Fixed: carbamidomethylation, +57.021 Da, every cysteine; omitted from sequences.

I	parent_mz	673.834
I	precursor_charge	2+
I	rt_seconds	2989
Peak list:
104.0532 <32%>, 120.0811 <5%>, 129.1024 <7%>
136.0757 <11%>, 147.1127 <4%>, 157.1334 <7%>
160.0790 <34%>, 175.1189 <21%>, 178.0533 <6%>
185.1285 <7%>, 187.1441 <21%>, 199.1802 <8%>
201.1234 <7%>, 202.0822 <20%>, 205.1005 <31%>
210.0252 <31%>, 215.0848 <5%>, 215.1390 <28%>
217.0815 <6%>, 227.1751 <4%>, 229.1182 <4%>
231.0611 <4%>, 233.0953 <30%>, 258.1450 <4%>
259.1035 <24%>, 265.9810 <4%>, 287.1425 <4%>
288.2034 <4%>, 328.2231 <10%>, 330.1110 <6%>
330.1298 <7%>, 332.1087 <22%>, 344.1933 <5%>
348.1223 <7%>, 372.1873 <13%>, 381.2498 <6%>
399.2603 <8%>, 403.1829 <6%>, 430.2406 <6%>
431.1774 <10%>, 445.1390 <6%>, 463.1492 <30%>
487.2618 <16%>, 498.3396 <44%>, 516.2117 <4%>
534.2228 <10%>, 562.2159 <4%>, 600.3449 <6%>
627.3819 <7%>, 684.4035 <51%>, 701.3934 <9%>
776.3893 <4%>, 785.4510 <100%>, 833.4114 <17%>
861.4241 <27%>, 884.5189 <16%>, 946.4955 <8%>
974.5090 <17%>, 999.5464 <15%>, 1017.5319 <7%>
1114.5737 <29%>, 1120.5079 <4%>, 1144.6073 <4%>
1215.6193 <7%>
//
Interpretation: MTDDVTGEPLIR
Confidence: near certain
Elemental formula: C56H95N15O21S
Intensity explained: 57%
Organism: Porites lobata
Order not fixed by the main ion series: P9-L10
Ions assigned: 175.1189 -> y1, 288.2034 -> y2, 498.3396 -> y4, 627.3819 -> y5, 684.4035 -> y6, 785.4510 -> y7, 884.5189 -> y8, 999.5464 -> y9, 1114.5737 -> y10, 1215.6193 -> y11, 233.0953 -> b2, 348.1223 -> b3, 463.1492 -> b4, 562.2159 -> b5, 215.0848 -> b2-H2O, 330.1110 -> b3-H2O, 445.1390 -> b4-H2O, 205.1005 -> a2, 534.2228 -> a5, 199.1802 -> int(LI-CO), 201.1234 -> int(VT), 217.0815 -> int(TD), 227.1751 -> int(LI), 231.0611 -> int(DD), 258.1450 -> int(VTG), 330.1298 -> int(DDV), 332.1087 -> int(TDD), 431.1774 -> int(TDDV), 104.0532 -> imm. M

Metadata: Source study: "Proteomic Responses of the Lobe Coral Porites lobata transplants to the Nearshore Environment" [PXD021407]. The sample under study is from Porites lobata. The sample: material: coral fragment; extract: host S9 post-mitochondrial protein fraction, tryptic digest. The digest was prepared with trypsin. Instrument: Q Exactive, HCD.